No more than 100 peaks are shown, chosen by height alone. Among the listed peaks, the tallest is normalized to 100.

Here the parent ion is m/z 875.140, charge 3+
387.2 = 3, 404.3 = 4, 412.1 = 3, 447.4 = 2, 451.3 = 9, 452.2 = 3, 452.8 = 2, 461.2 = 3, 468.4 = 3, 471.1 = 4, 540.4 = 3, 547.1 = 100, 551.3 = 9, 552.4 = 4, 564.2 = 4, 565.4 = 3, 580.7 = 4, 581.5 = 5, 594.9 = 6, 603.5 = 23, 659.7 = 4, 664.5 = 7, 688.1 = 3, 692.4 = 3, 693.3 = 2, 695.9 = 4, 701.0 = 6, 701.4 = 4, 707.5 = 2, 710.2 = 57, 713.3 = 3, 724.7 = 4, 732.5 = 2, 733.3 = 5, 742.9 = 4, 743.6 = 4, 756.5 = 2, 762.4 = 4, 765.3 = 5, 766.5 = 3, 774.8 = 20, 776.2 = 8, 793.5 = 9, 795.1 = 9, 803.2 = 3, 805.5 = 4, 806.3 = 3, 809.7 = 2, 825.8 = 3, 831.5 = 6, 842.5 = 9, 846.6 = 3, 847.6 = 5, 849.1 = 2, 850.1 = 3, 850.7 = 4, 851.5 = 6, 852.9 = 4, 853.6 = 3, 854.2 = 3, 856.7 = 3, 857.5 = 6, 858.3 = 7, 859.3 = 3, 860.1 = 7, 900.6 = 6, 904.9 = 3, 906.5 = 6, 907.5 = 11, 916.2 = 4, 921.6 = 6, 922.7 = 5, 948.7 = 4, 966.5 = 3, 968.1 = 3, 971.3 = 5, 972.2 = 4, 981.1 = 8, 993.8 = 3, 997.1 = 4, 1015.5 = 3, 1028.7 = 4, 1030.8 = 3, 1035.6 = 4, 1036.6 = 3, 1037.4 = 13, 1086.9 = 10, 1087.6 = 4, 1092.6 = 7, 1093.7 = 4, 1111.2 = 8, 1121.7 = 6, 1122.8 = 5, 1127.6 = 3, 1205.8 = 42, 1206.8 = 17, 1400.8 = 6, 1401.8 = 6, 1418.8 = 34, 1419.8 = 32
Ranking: {"[TMTpro]-IEVGAFNGLPSLNTLELFDNR": "near certain"}
Mods: a TMTpro tag on the N-terminus | Monoisotopic mass: 2622.3978 Da | Explained intensity: 54% | Backbone bonds with an ion: 10 of 20 | From protein: Leucine-rich repeat-containing protein 4B (Lrrc4b, P0C192) | Position in protein: 127-147 | Neutral mass: 2622.398 Da | Residues whose order the peaks leave open: I1-F6, P10-L12, N13-T14, D19-R21
Fragment ions: y3 = 404.3, b8²⁺ = 547.1, y4 = 551.3, y4 isotope = 552.4, b9²⁺ = 603.5, y5 = 664.5, y12²⁺ = 710.2, b5-H2O = 756.5, y6 = 793.5, y14²⁺ = 795.1, y7 = 906.5, b15-H2O²⁺ or b15-NH3²⁺ = 907.5, b6 = 921.6, b7 = 1035.6, b17²⁺ = 1037.4, y9 = 1121.7, y9 isotope = 1122.8, b9 = 1205.8, b9 isotope = 1206.8, y12 = 1418.8, y12 isotope = 1419.8

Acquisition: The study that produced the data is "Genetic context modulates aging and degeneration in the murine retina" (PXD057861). Biological source: Mus musculus. Experimental condition: material: retina; mixed conditions: nine mouse strains at 4, 12 and 18 months, both sexes, plus pooled carrier channel. Proteolysis: trypsin. Instrument used: Orbitrap Eclipse. Fragmentation used: CID. Fragments were measured at unit resolution, so match them within 0.5 m/z.